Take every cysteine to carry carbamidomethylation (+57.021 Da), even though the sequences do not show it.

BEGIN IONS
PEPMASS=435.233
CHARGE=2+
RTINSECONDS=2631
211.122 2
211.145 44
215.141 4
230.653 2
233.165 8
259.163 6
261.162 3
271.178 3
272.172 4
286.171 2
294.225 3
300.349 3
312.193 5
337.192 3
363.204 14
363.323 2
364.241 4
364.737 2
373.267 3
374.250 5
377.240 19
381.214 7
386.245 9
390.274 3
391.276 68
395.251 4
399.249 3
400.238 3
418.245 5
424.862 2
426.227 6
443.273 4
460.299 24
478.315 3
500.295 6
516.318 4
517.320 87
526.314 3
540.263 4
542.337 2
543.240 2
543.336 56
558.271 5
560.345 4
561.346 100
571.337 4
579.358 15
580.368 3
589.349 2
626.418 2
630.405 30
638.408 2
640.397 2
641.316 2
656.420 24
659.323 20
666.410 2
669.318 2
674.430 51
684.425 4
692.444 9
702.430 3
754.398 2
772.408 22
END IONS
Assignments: 215.141 is b2+ | 230.653 is y4-H3PO4++ | 294.225 is y2+ | 312.193 is b3+ | 373.267 is y3-H2O+ | 374.250 is y3-NH3+ | 381.214 is b4-H3PO4+ | 386.245 is prec-H3PO4++ | 391.276 is y3+ | 426.227 is prec-H2O++ | 460.299 is y4-H3PO4+ | 540.263 is y4-H2O+ | 558.271 is y4+
Matches:
- TLPS(+79.97)PIR(+6.02) (prob. 0.95)
Modified residues: phosphorylation on S4 and a heavy SILAC label on R7; Theoretical neutral mass: 868.4515 Da; Matched intensity: 19%; Protein: Retinal guanylyl cyclase 2 (GUCY2F, P51841); Organism: Homo sapiens; Residues whose order the peaks leave open: T1-L2, I6-R7

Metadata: The sample analysed here came from Homo sapiens. Conditions of this sample: strain: Jurkat (CD22BBz CAR clone) co-incubated with NALM6; material: cells; time: 15 min co-incubation; extract: phosphopeptides (TiO2 and Fe-NTA enrichment); fraction: high pH fraction 6. Enzyme: trypsin. Instrument: Q Exactive HF-X (fragmentation by HCD).